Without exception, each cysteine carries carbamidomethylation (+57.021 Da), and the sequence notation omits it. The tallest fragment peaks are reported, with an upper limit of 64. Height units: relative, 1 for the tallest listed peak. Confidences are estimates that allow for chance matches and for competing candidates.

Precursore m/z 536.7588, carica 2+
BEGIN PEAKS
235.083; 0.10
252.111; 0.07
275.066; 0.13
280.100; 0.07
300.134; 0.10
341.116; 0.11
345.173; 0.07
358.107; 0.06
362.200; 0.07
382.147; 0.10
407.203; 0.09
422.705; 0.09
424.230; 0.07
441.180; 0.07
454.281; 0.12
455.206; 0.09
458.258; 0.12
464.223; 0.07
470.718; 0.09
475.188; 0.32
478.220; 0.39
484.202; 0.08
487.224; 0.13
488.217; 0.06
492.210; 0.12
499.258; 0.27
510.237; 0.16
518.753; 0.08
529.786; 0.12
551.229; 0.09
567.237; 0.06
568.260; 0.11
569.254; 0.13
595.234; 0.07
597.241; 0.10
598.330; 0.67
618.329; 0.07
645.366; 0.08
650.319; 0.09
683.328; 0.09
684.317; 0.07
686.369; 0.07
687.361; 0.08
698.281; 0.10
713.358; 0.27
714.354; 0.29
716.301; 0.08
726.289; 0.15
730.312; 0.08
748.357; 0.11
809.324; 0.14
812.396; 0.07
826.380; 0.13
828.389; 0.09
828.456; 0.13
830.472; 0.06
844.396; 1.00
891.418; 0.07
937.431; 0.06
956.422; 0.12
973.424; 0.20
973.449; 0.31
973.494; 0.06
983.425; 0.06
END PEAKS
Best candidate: VEMDVHNTK - confident, 99%
Modified residues: none; Formula: C44H73N13O16S; Precursor mass error: +1.1 ppm; Explained intensity: 45%; Cleavages seen: 6 of 8; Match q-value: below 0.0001
Fragment annotation:
BEGIN PEAKS
235.083; 0.10 <?>
252.111; 0.07 <int HN>
275.066; 0.13 <?>
280.100; 0.07 <?>
300.134; 0.10 <?>
341.116; 0.11 <?>
345.173; 0.07 <y(3)-NH3>
358.107; 0.06 <?>
362.200; 0.07 <y(3)>
382.147; 0.10 <?>
407.203; 0.09 <?>
422.705; 0.09 <y(7)^2>
424.230; 0.07 <?>
441.180; 0.07 <?>
454.281; 0.12 <?>
455.206; 0.09 <?>
458.258; 0.12 <?>
464.223; 0.07 <?>
470.718; 0.09 <?>
475.188; 0.32 <b(4)>
478.220; 0.39 <y(8)-H2O^2>
484.202; 0.08 <?>
487.224; 0.13 <y(8)^2>
488.217; 0.06 <?>
492.210; 0.12 <?>
499.258; 0.27 <y(4)>
510.237; 0.16 <?>
518.753; 0.08 <?>
529.786; 0.12 <?>
551.229; 0.09 <?>
567.237; 0.06 <?>
568.260; 0.11 <?>
569.254; 0.13 <?>
595.234; 0.07 <?>
597.241; 0.10 <?>
598.330; 0.67 <y(5)>
618.329; 0.07 <?>
645.366; 0.08 <?>
650.319; 0.09 <?>
683.328; 0.09 <?>
684.317; 0.07 <?>
686.369; 0.07 <?>
687.361; 0.08 <?>
698.281; 0.10 <?>
713.358; 0.27 <y(6)>
714.354; 0.29 <?>
716.301; 0.08 <?>
726.289; 0.15 <?>
730.312; 0.08 <?>
748.357; 0.11 <?>
809.324; 0.14 <?>
812.396; 0.07 <?>
826.380; 0.13 <y(7)-H2O>
828.389; 0.09 <?>
828.456; 0.13 <?>
830.472; 0.06 <?>
844.396; 1.00 <y(7)>
891.418; 0.07 <?>
937.431; 0.06 <?>
956.422; 0.12 <y(8)-NH3>
973.424; 0.20 <?>
973.449; 0.31 <y(8)>
973.494; 0.06 <?>
983.425; 0.06 <?>
END PEAKS

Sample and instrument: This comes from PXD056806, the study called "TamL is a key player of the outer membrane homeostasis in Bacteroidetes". The analysed material came from Flavobacterium johnsoniae. Protease for the digest: trypsin. Which instrument? timsTOF Pro.